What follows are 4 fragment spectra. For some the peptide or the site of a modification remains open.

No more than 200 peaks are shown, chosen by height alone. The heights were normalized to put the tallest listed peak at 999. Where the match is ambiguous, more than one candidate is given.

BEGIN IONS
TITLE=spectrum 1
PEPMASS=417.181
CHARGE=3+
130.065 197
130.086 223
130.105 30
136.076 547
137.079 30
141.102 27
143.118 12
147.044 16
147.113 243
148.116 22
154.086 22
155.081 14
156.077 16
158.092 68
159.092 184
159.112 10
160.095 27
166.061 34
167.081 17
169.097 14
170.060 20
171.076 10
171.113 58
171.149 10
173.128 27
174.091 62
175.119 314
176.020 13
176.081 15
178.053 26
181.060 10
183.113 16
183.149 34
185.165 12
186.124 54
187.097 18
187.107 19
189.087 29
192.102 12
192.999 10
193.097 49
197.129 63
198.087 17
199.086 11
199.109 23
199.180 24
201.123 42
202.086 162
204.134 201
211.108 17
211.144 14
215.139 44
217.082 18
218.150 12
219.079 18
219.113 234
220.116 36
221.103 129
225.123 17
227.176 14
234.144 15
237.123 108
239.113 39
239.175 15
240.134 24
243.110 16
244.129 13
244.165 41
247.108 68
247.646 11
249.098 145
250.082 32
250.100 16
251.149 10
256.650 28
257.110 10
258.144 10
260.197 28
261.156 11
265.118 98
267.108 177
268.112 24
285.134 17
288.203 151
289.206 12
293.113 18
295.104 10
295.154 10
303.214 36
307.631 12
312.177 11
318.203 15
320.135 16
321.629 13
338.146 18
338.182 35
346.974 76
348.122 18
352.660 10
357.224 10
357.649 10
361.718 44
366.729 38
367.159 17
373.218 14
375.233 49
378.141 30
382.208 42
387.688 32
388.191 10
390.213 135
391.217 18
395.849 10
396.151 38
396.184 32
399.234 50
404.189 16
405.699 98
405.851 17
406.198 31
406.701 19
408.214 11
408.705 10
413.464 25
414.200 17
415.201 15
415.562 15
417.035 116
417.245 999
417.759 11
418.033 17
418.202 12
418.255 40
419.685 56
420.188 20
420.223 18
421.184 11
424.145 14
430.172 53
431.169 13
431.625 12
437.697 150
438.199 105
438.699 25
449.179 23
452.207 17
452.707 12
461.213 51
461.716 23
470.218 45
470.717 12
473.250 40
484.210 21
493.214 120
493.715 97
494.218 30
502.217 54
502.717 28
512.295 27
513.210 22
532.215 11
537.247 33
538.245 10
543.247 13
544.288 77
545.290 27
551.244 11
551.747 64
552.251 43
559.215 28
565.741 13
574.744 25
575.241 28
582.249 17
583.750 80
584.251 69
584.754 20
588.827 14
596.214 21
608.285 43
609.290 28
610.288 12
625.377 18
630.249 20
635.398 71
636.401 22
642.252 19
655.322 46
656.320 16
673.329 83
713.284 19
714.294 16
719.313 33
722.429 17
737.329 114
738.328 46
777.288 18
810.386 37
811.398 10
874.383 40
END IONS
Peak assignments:
130.086: y1-17
136.076: imm Y
137.079: imm Y iso1
147.113: y1
148.116: y1 iso1
159.092: imm W
160.095: imm W iso1
186.124: y2-18
187.097: y3-17^2
187.107: y2-17
204.134: y2
237.123: a2
247.108: b2-18
257.110: b4^2
265.118: b2
320.135: HEA-18 internal
321.629: b5^2
338.146: HEA internal
348.122: EAM(ox) internal
378.141: E(-h2o)HE internal
390.213: y3
391.217: y3 iso1
395.849: parent-64^3
405.699: y7-64^2
406.198: y7-64^2 iso1
406.701: y7-64^2 iso2
437.697: y7^2
438.199: y7^2 iso1
438.699: y7^2 iso2
449.179: E(-h2o)HEA internal
461.213: y8-64^2
461.716: y8-64^2 iso1
473.250: y4-64
484.210: y8-18^2
493.214: y8^2
493.715: y8^2 iso1
494.218: y8^2 iso2
513.210: b4
537.247: y4
538.245: y4 iso1
544.288: y5-64
545.290: y5-64 iso1
565.741: y9-18^2
574.744: y9^2
575.241: y9^2 iso1
608.285: y5
609.290: y5 iso1
610.288: y5 iso2
642.252: b5
673.329: y6-64
713.284: b6
714.294: b6 iso1
719.313: y6-18
737.329: y6
738.328: y6 iso1
810.386: y7-64
874.383: y7
Suggested sequence: TYE(-h2o)HEAM(ox)WGK
Conf.: 65%
Competing matches: T(-h2o)YEHEAM(ox)WGK (20%)

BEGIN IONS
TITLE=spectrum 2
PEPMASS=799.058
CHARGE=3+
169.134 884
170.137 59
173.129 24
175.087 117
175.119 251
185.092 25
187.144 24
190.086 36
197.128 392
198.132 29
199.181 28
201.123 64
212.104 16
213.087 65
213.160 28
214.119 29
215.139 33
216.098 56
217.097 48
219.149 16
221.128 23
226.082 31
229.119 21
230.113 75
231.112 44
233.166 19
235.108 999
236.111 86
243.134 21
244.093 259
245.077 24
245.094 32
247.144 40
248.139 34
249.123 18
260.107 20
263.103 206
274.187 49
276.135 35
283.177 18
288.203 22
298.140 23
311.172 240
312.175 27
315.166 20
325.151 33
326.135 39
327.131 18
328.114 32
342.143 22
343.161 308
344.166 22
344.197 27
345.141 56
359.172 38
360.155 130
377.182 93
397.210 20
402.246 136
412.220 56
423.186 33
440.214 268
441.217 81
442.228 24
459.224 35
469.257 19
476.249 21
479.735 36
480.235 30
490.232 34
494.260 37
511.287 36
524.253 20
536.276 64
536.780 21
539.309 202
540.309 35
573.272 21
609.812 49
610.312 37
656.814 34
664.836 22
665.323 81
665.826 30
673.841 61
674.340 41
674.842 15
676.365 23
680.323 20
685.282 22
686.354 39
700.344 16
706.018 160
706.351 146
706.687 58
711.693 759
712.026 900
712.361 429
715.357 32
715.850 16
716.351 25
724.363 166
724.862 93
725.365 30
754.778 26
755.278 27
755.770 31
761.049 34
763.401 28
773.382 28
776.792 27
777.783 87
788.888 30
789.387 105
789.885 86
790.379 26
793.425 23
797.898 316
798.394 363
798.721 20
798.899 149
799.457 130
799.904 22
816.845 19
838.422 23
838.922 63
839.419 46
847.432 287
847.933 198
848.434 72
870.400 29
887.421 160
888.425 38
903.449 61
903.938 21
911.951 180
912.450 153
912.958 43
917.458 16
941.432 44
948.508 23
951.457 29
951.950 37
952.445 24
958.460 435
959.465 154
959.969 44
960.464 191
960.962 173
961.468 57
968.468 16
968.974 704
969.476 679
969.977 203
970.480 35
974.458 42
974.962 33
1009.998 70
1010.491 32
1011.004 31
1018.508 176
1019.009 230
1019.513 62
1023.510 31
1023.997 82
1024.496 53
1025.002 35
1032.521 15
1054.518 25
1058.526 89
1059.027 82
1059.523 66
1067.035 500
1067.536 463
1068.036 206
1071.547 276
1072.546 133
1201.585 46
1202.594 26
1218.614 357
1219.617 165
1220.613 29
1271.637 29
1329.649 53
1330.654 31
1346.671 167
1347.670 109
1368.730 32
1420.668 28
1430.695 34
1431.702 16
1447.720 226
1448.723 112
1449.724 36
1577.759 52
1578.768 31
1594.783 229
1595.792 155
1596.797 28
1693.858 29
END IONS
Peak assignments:
169.134: PV-28 internal
170.137: PV-28 internal iso1
175.119: y1
197.128: PV internal
198.132: PV internal iso1
201.123: EV-28 internal
212.104: TQ-18 internal
214.119: VN internal
216.098: NE-28 internal
219.149: VF-28 internal
221.128: FT-28 internal
226.082: NE-18 internal
229.119: EV internal
230.113: TQ internal
231.112: FT-18 internal
235.108: a2
236.111: a2 iso1
244.093: NE internal
245.094: NE internal iso1
247.144: VF internal
248.139: QF-28 internal
249.123: FT internal
263.103: b2
274.187: y2
276.135: QF internal
311.172: PVN internal
312.175: PVN internal iso1
325.151: VNE-18 internal
342.143: b3-18
343.161: VNE internal
344.166: VNE internal iso1
344.197: FPV internal
359.172: FTQ-18 internal
360.155: b3
377.182: FTQ internal
402.246: y3
440.214: PVNE internal
441.217: PVNE internal iso1
442.228: VNEV internal
459.224: b4
476.249: VFTQ internal
479.735: y8^2
480.235: y8^2 iso1
490.232: NEVF internal
524.253: FTQF internal
536.276: y9^2
536.780: y9^2 iso1
539.309: y4
540.309: y4 iso1
573.272: b5
609.812: y10^2
610.312: y10^2 iso1
664.836: y11-18^2
665.323: y11-17^2
665.826: y11-17^2 iso1
673.841: y11^2
674.340: y11^2 iso1
674.842: y11^2 iso2
676.365: y5
685.282: b6-17
686.354: PVNEVF internal
711.693: y18^3
712.026: y18^3 iso1
712.361: y18^3 iso2
715.357: y12-18^2
715.850: y12-17^2
716.351: y12-17^2 iso1
724.363: y12^2
724.862: y12^2 iso1
725.365: y12^2 iso2
773.382: y6-17
788.888: y13-18^2
789.387: y13-17^2
789.885: y13-17^2 iso1
838.422: y14-18^2
838.922: y14-17^2
839.419: y14-17^2 iso1
847.432: y14^2
847.933: y14^2 iso1
848.434: y14^2 iso2
870.400: y7-17
887.421: y7
888.425: y7 iso1
911.951: y15^2
912.450: y15^2 iso1
912.958: y15^2 iso2
941.432: y8-17
958.460: y8
959.465: y8 iso1
960.464: y16-17^2
960.962: y16-17^2 iso1
961.468: y16-17^2 iso2
968.974: y16^2
969.476: y16^2 iso1
969.977: y16^2 iso2
970.480: y16^2 iso3
1009.998: y17-17^2
1010.491: y17-17^2 iso1
1018.508: y17^2
1019.009: y17^2 iso1
1019.513: y17^2 iso2
1054.518: y9-17
1058.526: y18-17^2
1059.027: y18-17^2 iso1
1059.523: y18-17^2 iso2
1067.035: y18^2
1067.536: y18^2 iso1
1068.036: y18^2 iso2
1071.547: y9
1072.546: y9 iso1
1201.585: y10-17
1202.594: y10-17 iso1
1218.614: y10
1219.617: y10 iso1
1220.613: y10 iso2
1329.649: y11-17
1330.654: y11-17 iso1
1346.671: y11
1347.670: y11 iso1
1420.668: b12-17
1430.695: y12-17
1431.702: y12-17 iso1
1447.720: y12
1448.723: y12 iso1
1449.724: y12 iso2
1577.759: y13-17
1578.768: y13-17 iso1
1594.783: y13
1595.792: y13 iso1
1596.797: y13 iso2
1693.858: y14
Suggested sequence: DFPVNEVFTQFLAD(-h2o)NHHQVR
Conf.: 90%
Share of listed intensity explained: 84% | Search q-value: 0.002

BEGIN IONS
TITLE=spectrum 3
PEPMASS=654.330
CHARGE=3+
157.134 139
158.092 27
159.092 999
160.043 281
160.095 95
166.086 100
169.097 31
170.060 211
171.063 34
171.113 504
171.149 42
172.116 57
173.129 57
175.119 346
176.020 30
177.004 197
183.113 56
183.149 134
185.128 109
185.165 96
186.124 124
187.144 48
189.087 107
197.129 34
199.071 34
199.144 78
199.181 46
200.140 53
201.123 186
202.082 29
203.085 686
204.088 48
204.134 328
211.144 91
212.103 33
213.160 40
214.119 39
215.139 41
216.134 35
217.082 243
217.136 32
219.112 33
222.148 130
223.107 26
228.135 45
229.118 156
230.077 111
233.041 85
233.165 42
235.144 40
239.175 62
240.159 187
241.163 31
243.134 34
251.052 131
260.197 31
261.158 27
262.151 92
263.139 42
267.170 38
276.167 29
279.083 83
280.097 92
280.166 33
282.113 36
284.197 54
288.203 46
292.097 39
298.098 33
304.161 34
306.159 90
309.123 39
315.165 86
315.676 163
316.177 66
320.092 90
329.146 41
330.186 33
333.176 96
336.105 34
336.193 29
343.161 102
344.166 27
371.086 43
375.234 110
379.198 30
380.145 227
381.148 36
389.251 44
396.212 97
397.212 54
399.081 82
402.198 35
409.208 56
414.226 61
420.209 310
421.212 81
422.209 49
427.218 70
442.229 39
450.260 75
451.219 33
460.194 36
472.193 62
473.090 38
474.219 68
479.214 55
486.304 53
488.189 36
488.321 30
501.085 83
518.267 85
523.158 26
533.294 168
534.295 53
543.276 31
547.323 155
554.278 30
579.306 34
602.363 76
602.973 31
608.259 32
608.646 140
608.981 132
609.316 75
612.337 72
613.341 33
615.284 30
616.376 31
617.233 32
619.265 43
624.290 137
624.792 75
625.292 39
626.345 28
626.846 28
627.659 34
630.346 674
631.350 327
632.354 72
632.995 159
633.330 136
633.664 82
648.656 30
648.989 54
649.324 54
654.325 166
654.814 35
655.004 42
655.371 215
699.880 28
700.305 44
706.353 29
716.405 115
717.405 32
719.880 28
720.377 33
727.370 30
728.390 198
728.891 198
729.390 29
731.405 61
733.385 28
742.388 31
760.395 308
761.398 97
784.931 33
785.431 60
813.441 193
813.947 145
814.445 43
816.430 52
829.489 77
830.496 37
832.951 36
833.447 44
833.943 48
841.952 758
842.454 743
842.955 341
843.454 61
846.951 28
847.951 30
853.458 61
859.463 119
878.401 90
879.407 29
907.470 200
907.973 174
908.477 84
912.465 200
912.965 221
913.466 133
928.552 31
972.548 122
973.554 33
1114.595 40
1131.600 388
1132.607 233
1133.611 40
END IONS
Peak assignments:
158.092: y1-17
175.119: y1
262.151: y2
279.083: b2
336.105: b3
375.234: y3
488.321: y4
602.363: y5
626.345: y10^2
626.846: y10^2 iso1
632.995: parent-64^3
633.330: parent-64^3 iso1
633.664: parent-64^3 iso2
648.656: parent-17^3
648.989: parent-17^3 iso1
649.324: parent-17^3 iso2
654.325: parent^3
699.880: y11^2
716.405: y6
717.405: y6 iso1
719.880: y12-17^2
720.377: y12-17^2 iso1
728.390: y12^2
728.891: y12^2 iso1
729.390: y12^2 iso2
784.931: y13^2
785.431: y13^2 iso1
813.441: y14^2
813.947: y14^2 iso1
814.445: y14^2 iso2
829.489: y7
830.496: y7 iso1
832.951: y15-18^2
833.447: y15-17^2
833.943: y15-17^2 iso1
841.952: y15^2
842.454: y15^2 iso1
842.955: y15^2 iso2
843.454: y15^2 iso3
907.470: y16^2
907.973: y16^2 iso1
908.477: y16^2 iso2
928.552: y8
Suggested sequence: M(ox)MGGLGFH(cam)EVLNNLISR
Conf.: 45%
Competing matches: MM(ox)GGLGFH(cam)EVLNNLISR (15%); M(ox)MGGLGFHE(cam)VLNNLISR (10%); other (30%)

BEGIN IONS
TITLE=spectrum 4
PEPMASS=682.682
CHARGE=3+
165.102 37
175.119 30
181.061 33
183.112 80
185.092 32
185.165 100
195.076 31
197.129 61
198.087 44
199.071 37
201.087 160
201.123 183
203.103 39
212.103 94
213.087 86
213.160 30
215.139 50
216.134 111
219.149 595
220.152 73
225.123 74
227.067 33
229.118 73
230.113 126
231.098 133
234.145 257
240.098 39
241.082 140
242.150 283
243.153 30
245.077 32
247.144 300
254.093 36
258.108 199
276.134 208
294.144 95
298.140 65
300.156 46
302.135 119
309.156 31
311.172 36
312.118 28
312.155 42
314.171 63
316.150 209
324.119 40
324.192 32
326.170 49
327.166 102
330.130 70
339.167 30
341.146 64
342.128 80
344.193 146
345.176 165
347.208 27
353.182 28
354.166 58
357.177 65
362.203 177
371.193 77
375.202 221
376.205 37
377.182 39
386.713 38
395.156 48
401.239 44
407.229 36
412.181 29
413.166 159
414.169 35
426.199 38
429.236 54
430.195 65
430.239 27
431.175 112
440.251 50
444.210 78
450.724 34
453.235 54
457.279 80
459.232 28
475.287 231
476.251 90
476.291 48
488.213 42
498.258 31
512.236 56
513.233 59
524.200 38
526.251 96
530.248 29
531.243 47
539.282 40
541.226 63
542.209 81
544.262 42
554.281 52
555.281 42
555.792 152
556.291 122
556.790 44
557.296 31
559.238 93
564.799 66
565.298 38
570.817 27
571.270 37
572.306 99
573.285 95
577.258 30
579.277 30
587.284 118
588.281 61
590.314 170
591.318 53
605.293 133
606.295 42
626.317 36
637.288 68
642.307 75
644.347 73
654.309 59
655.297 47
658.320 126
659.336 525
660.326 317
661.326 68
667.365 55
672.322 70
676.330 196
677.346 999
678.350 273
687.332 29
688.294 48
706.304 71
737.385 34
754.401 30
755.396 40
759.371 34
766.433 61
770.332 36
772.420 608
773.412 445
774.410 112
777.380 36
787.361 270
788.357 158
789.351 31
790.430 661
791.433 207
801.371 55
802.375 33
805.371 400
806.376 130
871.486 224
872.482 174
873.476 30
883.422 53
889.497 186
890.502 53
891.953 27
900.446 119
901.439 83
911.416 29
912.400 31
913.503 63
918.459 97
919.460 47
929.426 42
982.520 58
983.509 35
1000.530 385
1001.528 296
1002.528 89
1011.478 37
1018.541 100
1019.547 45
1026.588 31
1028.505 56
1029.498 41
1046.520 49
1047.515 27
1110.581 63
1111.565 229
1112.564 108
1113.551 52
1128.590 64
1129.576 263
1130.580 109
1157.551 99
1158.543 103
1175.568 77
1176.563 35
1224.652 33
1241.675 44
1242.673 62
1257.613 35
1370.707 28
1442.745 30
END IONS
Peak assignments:
183.112: IS-18 internal
185.165: VI-28 internal
201.087: EA internal
201.123: IS internal
203.103: TE-28 internal
212.103: QE(-h2o)-28 internal
213.087: TE-18 internal
213.160: VI internal
216.134: y2-18
219.149: a2
220.152: a2 iso1
229.118: DL internal
230.113: QT internal
231.098: TE internal
234.145: y2
240.098: QE(-h2o) internal
242.150: LQ internal
243.153: LQ internal iso1
247.144: b2
276.134: FQ internal
298.140: ISD-18 internal
302.135: TEA internal
312.118: EAE-18 internal
314.171: AEL internal
316.150: ISD internal
324.192: E(-h2o)VI internal
330.130: EAE internal
339.167: QE(-h2o)V internal
344.193: y3-18
345.176: y3-17
347.208: a3
353.182: LQE(-h2o) internal
357.177: DLQ internal
362.203: y3
371.193: ELQ internal
375.202: b3
376.205: b3 iso1
377.182: FQT internal
386.713: y7-18^2
429.236: ISDL internal
430.195: QTEA internal
430.239: ISDL internal iso1
431.175: TEAE internal
444.210: SDLQ internal
457.279: y4-18
475.287: y4
476.251: b4
476.291: y4 iso1
555.792: y10-18^2
556.291: y10-18^2 iso1
556.790: y10-18^2 iso2
557.296: y10-18^2 iso3
564.799: y10^2
565.298: y10^2 iso1
572.306: y5-18
573.285: y5-17
587.284: b5-18
590.314: y5
591.318: y5 iso1
605.293: b5
606.295: b5 iso1
658.320: b6-18
659.336: y6-18
660.326: y6-17
661.326: y6-17 iso1
676.330: b6
677.346: y6
678.350: y6 iso1
772.420: y7-18
777.380: a7
787.361: b7-18
790.430: y7
791.433: y7 iso1
805.371: b7
806.376: b7 iso1
871.486: y8-18
872.482: y8-18 iso1
889.497: y8
890.502: y8 iso1
900.446: y16^2
918.459: b8
919.460: b8 iso1
982.520: y9-18
983.509: y9-17
1000.530: y9
1001.528: y9 iso1
1002.528: y9 iso2
1028.505: b9-18
1046.520: b9
1047.515: b9 iso1
1110.581: y10-18
1111.565: y10-17
1112.564: y10-17 iso1
1128.590: y10
1157.551: b10
1224.652: y11-17
1241.675: y11
1242.673: y11 iso1
1370.707: y12
Suggested sequence: VFQTEAELQE(-h2o)VISDLQSK
Conf.: 55%
Competing matches: VFQTEAELQEVIS(-h2o)DLQSK (25%); other (20%)

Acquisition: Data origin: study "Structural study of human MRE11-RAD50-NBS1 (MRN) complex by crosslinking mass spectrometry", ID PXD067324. Sampled organism(s): Homo sapiens. The proteins had been digested by trypsin. Instrument = Orbitrap Exploris 480. Processing: isotope clusters collapsed and converted to charge 1; other peaks left as measured.